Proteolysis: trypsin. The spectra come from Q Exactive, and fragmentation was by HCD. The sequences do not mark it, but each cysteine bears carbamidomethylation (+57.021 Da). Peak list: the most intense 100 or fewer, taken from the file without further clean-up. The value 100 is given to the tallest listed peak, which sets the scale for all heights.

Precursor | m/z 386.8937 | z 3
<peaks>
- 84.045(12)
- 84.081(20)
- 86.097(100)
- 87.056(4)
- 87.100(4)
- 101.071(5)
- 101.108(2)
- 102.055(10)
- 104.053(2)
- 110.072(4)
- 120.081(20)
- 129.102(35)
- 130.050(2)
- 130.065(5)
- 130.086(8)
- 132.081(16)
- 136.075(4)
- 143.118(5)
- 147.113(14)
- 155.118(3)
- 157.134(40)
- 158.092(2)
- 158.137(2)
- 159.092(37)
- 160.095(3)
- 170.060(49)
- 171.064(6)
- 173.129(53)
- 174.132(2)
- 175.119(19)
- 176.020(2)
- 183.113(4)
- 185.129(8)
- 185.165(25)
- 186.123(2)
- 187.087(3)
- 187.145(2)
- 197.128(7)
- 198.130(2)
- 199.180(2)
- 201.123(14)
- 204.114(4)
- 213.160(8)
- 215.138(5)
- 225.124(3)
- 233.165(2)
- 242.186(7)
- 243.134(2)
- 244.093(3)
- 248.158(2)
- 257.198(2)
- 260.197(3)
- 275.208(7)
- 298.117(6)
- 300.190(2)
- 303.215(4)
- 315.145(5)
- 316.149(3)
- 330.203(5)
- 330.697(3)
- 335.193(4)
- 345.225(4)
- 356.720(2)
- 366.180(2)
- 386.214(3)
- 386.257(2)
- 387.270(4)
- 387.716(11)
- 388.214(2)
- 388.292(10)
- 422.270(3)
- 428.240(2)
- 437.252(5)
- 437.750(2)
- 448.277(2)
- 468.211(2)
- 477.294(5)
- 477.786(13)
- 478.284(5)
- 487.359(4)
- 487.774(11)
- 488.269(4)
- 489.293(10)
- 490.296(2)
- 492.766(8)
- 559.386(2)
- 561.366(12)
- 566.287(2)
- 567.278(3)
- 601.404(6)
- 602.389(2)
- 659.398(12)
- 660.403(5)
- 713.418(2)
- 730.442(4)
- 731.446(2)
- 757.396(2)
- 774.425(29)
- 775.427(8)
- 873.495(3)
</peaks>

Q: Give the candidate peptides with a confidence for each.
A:
1. ALTVDGIWKR | confident, 99%

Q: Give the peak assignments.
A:
175.12 y(1)
303.22 y(2)
489.29 y(3)
659.40 y(5)
330.20 y(5)++
774.43 y(6)
873.50 y(7)
437.25 y(7)++
487.77 y(8)++
185.13 b(2)
158.09 y(1)-NH3
757.40 y(6)-NH3
157.13 a(2)
316.15 internal-TVD
84.08 Imm-K-NH3
86.10 Imm-L/I
101.11 Imm-K
159.09 Imm-W
87.10 Imm-L/I 13C
158.14 a(2) 13C
160.10 Imm-W 13C
437.75 y(7)++ 13C
490.30 y(3) 13C
660.40 y(5) 13C
775.43 y(6) 13C

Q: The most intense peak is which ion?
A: m/z 86.097 = Imm-L/I; the immonium ion of leucine or isoleucine.

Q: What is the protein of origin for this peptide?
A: Uncharacterized protein (NEMVEDRAFT_v1g247432, A7SU74), residues 374 to 383.

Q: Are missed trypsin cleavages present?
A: 1 found, after K9.

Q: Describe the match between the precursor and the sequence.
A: Calc. m/z 386.8925, error +3.1 ppm.